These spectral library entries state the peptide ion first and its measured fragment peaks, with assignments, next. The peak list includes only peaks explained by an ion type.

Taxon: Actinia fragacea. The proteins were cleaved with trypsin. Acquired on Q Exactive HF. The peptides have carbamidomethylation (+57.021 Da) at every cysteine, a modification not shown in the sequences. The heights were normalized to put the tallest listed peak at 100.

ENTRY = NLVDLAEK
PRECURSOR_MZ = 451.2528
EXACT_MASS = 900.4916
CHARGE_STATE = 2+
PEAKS
200.1387, 100 <a2>
674.3685, 59 <y6>
129.1019, 56 <y1-H2O>
147.1123, 51 <y1>
575.2994, 40 <y5>
228.1337, 26 <b2>
276.1543, 24 <y2>
258.1441, 23 <y2-H2O>
347.1912, 21 <y3>
130.0860, 18 <y1-NH3>
460.2743, 16 <y4>
102.0550, 13 <immonium E>
399.2225, 9 <int(VDLA)>
327.2006, 7 <b3>
//
Confidence in the match: 99%

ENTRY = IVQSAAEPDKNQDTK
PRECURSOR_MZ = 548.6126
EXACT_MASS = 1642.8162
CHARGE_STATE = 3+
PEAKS
185.1644, 100 <a2>
945.4609, 74 <y8>
129.1020, 69 <y1-H2O>
248.1599, 51 <y2>
147.1124, 42 <y1>
213.1592, 35 <b2>
707.8270, 33 <y13-NH3^2>
173.0917, 32 <y3-H2O^2>
652.3095, 30 <y12^2>
473.2350, 28 <y8^2>
707.3324, 27 <y13-H2O^2>
101.0710, 23 <immonium Q>
698.3101, 19 <int(PDKNQD)>
130.0862, 17 <y1-NH3>
1145.5303, 14 <y10>
230.1129, 14 <int(SAA)>
733.3846, 13 <y6>
102.0552, 13 <immonium E>
528.7502, 13 <y9-H2O^2>
//
Confidence in the match: 99%

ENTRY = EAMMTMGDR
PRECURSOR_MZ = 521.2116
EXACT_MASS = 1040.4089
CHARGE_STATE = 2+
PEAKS
579.2532, 100 <y5>
710.2925, 68 <y6>
104.0529, 59 <immonium M>
201.0862, 41 <b2>
478.2062, 41 <y4>
841.3331, 37 <y7>
314.1156, 33 <b3-H2O>
175.1184, 31 <y1>
173.0915, 30 <a2>
347.1663, 26 <y3>
183.0759, 14 <b2-H2O>
102.0550, 11 <a1>
692.2802, 9 <y6-H2O>
233.0946, 8 <int(MT)>
235.0928, 8 <int(MM-CO)>
332.1259, 8 <b3>
330.1394, 7 <y3-NH3>
561.2427, 6 <y5-H2O>
912.3704, 5 <y8>
546.2031, 5 <b5-H2O>
215.0842, 5 <int(MT-H2O)>
461.1812, 4 <y4-NH3>
205.1000, 4 <int(MT-CO)>
263.0871, 4 <int(MM)>
346.6450, 4 <y6-H2O^2>
158.0918, 4 <y1-NH3>
//
Confidence in the match: 99%